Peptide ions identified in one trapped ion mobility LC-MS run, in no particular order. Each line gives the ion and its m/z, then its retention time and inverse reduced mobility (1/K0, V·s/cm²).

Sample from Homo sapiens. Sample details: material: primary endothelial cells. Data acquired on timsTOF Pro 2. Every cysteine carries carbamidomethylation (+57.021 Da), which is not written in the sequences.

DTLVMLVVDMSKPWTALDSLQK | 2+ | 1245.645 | 63.8 min | 1.409
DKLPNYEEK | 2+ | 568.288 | 10.3 min | 0.894
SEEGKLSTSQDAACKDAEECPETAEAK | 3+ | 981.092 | 11.9 min | 1.087
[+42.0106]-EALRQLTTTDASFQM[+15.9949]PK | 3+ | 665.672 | 34.6 min | 0.933
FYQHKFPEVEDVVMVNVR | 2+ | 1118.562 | 42.1 min | 1.222
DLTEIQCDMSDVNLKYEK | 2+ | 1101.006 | 39.7 min | 1.248
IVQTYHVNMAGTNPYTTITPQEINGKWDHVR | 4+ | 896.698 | 40.0 min | 1.017
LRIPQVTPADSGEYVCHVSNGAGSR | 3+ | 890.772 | 31.3 min | 1.043
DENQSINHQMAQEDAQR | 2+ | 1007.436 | 10.2 min | 1.136
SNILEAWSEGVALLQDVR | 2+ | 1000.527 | 63.2 min | 1.193
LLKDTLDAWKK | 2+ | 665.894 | 23.9 min | 1.016
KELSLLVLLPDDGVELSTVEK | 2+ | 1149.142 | 59.4 min | 1.317
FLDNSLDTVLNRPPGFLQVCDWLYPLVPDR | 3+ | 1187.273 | 63.1 min | 1.135
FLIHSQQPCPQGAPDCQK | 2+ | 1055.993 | 18.0 min | 1.171
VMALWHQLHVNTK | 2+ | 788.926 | 30.6 min | 1.071
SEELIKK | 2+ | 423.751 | 7.9 min | 0.773
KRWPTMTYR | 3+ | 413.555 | 13.6 min | 0.753
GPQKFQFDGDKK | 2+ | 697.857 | 10.6 min | 1.004
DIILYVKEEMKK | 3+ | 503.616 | 36.7 min | 0.769
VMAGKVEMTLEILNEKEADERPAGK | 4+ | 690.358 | 37.1 min | 0.959
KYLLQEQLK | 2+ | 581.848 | 20.2 min | 0.925
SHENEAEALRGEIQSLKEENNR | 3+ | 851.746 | 26.2 min | 1.080
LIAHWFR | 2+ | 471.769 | 27.5 min | 0.855
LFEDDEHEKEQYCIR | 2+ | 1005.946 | 18.8 min | 1.158
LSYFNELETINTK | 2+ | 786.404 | 43.2 min | 1.066
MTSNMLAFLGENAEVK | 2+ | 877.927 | 52.8 min | 1.134
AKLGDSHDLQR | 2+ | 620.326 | 7.6 min | 0.949
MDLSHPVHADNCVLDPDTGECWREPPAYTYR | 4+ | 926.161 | 37.5 min | 1.041
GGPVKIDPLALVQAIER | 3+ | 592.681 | 60.0 min | 0.805
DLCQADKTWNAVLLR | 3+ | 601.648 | 43.6 min | 0.880
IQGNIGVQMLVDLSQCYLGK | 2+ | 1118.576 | 62.3 min | 1.260
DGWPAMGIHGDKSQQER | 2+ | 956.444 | 19.5 min | 1.115
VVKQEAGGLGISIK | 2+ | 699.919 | 23.1 min | 1.012
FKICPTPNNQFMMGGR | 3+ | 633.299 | 34.3 min | 0.831
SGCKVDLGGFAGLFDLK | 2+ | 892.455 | 57.2 min | 1.122
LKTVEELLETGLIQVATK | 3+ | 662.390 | 59.9 min | 0.889
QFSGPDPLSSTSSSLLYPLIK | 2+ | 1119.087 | 60.0 min | 1.343
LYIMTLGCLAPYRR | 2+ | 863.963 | 50.1 min | 1.154
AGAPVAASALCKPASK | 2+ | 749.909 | 15.1 min | 1.079
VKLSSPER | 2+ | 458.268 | 8.4 min | 0.811
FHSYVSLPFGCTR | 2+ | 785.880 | 39.3 min | 1.027
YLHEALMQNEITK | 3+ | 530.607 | 23.4 min | 0.800
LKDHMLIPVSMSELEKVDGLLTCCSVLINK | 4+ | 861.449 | 59.9 min | 1.096
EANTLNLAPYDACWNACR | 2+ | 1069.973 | 41.5 min | 1.196